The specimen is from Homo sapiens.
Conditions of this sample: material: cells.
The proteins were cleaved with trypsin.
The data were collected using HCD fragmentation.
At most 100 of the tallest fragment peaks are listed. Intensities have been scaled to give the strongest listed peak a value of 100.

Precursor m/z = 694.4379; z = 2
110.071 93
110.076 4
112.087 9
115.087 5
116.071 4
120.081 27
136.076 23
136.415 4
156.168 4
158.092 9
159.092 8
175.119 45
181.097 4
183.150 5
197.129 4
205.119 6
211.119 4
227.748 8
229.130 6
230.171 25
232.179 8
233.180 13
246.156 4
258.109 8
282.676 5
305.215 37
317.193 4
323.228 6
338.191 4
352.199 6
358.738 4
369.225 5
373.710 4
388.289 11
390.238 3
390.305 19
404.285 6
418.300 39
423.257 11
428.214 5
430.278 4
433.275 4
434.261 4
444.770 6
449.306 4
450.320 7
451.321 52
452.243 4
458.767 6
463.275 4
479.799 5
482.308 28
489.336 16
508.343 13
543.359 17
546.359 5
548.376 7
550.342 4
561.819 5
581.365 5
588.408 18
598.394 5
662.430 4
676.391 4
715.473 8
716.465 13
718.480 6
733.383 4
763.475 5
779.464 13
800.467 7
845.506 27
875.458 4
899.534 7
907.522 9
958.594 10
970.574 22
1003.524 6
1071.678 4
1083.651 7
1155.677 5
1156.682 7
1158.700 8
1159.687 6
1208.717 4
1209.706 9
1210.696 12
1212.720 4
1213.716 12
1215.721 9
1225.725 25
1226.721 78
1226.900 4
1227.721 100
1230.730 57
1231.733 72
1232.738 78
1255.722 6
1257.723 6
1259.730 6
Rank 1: [+304.2071]-LAVQEILAAR [0.90]
PTMs: a TMTpro tag on the N-terminus; Molecular formula: C56[13C]7H111N15[15N]2O17; Precursor mass error: +6.7 ppm; Cleavages seen: 9 of 9; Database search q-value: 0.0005; Protein match: Ankyrin repeat domain-containing protein 33B (ANKRD33B, A6NCL7); Protein's organism: Homo sapiens; Residues whose order the peaks leave open: none
Assignments: 112.087 is immonium R-NH3, 158.092 is y_1-NH3, 175.119 is y_1, 229.130 is y_2-NH3, 246.156 is y_2, 305.215 is tag ion, 317.193 is y_3, 390.305 is a_1, 418.300 is b_1, 430.278 is y_4, 489.336 is b_2, 543.359 is y_5, 588.408 is b_3, 716.465 is b_4, 800.467 is y_7, 845.506 is b_5, 899.534 is y_8, 958.594 is b_6, 970.574 is y_9, 1071.678 is b_7